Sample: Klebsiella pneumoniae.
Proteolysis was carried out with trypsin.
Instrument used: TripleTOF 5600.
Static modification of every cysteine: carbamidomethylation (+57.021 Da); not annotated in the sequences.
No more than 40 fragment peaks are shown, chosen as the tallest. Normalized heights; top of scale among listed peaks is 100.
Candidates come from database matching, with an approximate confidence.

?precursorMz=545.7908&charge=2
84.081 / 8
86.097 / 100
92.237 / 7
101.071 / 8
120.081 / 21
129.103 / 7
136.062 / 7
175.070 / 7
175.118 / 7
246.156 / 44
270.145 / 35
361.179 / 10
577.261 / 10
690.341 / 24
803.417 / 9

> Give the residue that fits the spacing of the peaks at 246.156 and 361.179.
Between the peaks lies a gap of 115.023, matching aspartate (D), for which the residue mass is 115.027.

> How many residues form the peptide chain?
10 residues.

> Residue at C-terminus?
Residue: arginine (R).

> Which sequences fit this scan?
SSLLLTDDAR (near certain, 99%)

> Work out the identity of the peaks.
86.10 is imm L/I | 175.07 is b2 | 175.12 is y1 | 246.16 is y2 | 270.15 is b3-H2O | 361.18 is y3 | 577.26 is y5 | 690.34 is y6 | 803.42 is y7

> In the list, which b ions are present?
b2.

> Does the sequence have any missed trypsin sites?
None present.

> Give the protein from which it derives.
Spermidine/putrescine transport system permease protein PotC (potD, A0A377W629), residues 422 to 431 (shared; other genes: 3).